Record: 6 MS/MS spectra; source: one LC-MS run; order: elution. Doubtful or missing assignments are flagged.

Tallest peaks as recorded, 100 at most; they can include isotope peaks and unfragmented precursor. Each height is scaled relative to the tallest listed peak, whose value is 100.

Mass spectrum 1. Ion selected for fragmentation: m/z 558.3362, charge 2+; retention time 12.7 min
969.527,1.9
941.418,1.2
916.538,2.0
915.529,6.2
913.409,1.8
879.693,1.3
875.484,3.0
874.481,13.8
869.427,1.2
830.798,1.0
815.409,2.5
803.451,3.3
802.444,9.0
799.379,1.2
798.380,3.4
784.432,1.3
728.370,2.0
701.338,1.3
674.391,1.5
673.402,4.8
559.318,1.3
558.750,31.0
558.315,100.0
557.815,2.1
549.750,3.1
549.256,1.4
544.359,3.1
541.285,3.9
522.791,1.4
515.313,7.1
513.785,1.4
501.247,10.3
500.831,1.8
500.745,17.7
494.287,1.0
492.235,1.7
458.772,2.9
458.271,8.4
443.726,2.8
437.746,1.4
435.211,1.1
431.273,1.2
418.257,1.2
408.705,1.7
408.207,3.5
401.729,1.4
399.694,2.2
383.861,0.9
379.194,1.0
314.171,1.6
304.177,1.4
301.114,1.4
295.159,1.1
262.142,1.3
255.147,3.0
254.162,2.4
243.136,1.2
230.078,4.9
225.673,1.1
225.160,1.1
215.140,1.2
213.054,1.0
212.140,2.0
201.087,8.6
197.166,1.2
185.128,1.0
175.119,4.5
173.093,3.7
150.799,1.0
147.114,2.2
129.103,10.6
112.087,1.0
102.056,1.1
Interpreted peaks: no assignments
Sequence: unidentified

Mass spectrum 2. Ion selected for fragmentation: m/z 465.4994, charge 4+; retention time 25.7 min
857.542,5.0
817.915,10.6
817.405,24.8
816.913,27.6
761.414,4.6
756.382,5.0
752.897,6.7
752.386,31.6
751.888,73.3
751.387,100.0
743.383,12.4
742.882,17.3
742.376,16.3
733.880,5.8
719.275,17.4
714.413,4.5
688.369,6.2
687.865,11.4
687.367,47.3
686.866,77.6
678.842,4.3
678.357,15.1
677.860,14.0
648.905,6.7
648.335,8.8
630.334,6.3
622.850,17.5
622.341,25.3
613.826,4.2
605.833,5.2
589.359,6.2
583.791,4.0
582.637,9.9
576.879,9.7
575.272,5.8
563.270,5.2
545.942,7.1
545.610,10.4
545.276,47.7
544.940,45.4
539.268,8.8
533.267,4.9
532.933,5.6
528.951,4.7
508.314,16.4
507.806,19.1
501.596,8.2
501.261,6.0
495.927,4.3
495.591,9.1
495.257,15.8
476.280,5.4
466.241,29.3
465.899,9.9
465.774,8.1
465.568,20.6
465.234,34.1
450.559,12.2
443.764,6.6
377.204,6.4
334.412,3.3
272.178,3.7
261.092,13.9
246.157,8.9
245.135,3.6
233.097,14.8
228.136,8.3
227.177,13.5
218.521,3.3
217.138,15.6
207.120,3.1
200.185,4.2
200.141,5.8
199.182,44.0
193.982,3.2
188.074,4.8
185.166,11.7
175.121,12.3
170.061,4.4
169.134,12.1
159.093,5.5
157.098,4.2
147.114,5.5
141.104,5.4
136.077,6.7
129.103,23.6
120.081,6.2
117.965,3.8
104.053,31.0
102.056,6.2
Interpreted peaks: y1 +R at 175.121; y2 +A at 246.157; y7^2 at 443.764; y8^2 +K at 507.806; y10^2 +ND at 622.341; y11^2 +E at 686.866; y12^2 +E at 751.387; y12^3 at 501.261; y13^2 +M at 816.913; y13^3 at 544.940; y14^3 +L at 582.637; b2 +LL at 227.177; y10-17^2 at 613.826; y11-18^2 at 677.860; y11-17^2 at 678.357; y12-18^2 at 742.376; y12-17^2 at 742.882; a2 at 199.182; internal LM-28 at 217.138; internal ME-28 at 233.097; internal LM at 245.135; internal ME at 261.092; imm E at 102.056; imm M at 104.053; a2+i at 200.185; y12^3+i at 501.596; y13^3+i at 545.276; y13^3+2i at 545.610; y13^3+3i at 545.942; y11^2+i at 687.367; y11^2+2i at 687.865; y11^2+3i at 688.369; y12-17^2+i at 743.383; y12^2+i at 751.888; y12^2+2i at 752.386
Sequence: LLMEENDKLREELAR
Probability: 0.95
Calculated mass: 1857.9618 Da
Share of listed intensity explained: 63%
Order not shown by the fragments: N6-D7, L9-L13

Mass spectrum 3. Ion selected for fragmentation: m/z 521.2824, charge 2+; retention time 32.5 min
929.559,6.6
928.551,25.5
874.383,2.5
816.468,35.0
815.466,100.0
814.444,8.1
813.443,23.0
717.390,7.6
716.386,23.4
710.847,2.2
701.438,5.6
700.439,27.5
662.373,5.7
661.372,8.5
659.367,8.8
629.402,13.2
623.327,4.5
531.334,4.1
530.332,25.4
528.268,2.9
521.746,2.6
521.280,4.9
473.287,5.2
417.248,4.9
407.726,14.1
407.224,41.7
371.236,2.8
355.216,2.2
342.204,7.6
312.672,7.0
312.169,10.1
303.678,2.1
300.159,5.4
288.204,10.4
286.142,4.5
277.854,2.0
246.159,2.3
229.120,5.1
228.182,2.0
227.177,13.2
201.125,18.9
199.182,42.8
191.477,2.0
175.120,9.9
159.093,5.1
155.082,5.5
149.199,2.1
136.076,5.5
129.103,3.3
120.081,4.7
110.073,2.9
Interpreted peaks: y1 +R at 175.120; y2 +A at 246.159; y4 +NL at 473.287; y5 +W at 659.367; y6 +G at 716.386; y7 +P at 813.443; y7^2 at 407.224; b2 +DL at 229.120; a2 at 201.125; parent^2 at 521.280; imm W at 159.093; y7^2+i at 407.726; y6+i at 717.390; y7+i at 814.444
Sequence: DLPGWNLAR
Probability: 0.80
Could also be: DIPGWNLAR (0.15)
Looks chimeric with: ILDAVIELR (2+), giving b2 at 227.177; y2 at 288.204; b3 at 342.204; y3 at 417.248; y4 at 530.332; y5 at 629.402; y6 at 700.439; y7 at 815.466; y8 at 928.551

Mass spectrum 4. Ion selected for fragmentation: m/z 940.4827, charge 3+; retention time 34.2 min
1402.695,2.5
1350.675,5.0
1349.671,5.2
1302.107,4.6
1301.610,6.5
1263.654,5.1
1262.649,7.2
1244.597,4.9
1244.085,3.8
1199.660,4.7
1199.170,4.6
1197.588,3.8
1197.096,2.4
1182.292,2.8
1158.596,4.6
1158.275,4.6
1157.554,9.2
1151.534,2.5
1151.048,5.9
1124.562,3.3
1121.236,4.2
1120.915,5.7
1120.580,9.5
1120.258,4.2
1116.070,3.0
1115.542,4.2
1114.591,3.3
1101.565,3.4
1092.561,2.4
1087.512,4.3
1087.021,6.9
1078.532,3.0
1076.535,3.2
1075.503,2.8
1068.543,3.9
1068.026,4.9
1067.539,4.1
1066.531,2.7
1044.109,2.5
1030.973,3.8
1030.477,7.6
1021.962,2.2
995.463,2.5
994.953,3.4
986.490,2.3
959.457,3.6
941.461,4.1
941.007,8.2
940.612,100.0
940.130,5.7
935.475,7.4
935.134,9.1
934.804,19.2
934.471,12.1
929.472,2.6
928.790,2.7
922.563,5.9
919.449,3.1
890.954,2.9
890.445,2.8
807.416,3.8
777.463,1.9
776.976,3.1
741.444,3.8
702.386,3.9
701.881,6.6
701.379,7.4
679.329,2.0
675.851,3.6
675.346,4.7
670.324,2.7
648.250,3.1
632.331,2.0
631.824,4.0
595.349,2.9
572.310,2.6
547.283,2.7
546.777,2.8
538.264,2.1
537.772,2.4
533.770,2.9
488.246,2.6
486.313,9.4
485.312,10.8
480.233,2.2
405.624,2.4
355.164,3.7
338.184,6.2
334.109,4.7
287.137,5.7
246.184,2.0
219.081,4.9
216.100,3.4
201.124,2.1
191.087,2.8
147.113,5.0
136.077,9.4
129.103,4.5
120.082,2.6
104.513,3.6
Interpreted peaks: no assignments
Sequence: unknown

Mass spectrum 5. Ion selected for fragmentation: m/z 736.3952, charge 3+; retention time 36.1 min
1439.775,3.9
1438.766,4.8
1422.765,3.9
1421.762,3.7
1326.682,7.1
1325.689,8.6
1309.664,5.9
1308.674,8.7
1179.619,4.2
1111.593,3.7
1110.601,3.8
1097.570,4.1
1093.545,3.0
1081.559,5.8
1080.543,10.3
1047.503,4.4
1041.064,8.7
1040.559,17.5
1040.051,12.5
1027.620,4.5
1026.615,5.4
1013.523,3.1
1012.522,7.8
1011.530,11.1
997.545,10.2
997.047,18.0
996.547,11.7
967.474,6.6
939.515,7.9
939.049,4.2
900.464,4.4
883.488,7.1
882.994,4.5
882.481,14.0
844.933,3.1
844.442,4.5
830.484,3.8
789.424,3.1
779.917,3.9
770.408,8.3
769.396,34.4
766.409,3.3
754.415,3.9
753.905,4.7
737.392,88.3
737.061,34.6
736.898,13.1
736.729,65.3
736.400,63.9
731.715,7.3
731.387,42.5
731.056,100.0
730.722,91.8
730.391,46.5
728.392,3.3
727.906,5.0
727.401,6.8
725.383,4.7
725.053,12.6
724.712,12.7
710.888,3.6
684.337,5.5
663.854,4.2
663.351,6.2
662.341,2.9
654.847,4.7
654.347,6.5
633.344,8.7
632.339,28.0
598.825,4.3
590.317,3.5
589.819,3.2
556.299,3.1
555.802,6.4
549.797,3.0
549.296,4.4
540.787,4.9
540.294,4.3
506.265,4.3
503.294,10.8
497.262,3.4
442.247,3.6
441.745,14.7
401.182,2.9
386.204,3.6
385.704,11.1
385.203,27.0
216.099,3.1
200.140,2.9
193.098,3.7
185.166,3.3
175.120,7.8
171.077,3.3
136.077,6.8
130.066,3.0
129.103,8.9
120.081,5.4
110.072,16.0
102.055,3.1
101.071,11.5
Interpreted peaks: no assignments
Sequence: unassigned

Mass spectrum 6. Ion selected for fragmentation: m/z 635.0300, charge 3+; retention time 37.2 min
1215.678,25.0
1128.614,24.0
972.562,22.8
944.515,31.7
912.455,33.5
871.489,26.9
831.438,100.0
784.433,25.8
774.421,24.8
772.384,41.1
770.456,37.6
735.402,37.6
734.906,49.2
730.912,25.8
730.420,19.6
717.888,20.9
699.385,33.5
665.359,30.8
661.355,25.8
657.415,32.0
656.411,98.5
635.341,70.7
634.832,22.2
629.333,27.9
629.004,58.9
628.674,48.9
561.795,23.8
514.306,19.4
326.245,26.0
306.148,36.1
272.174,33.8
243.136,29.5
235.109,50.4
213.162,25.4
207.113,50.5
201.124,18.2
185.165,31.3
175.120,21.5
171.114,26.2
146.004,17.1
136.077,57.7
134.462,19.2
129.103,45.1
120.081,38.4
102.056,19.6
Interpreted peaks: y1 +R at 175.120; y6 at 656.411; y7 +N at 770.456; y9 +TT at 972.562; y12 +SGV at 1215.678; b2 +AY at 235.109; b3 +A at 306.148; a2 at 207.113; imm Y at 136.077; y6+i at 657.415
Sequence: AYALGVISGVTTNPSLIAR
Probability: 0.90
Calculated mass: 1902.0575 Da
Share of listed intensity explained: 27%
Order not shown by the fragments: A1-Y2, L4-I7, S8-V10, P14-A18

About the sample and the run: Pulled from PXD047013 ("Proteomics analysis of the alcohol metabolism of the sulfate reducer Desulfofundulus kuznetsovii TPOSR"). The sample was sourced from Desulfofundulus sp. TPOSR. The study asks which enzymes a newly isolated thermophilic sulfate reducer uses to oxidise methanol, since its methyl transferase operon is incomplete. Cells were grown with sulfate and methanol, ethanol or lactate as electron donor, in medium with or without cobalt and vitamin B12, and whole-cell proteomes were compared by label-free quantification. Recorded for this sample: strain: TPOSR (DSM 110707); genome: GCF_011393055.1; material: cells; treatment: lactate (20 mM) as electron donor; time: mid-exponential phase. Proteolytic enzyme: trypsin. Spectra were acquired by HCD fragmentation; the instrument was Orbitrap Exploris 480.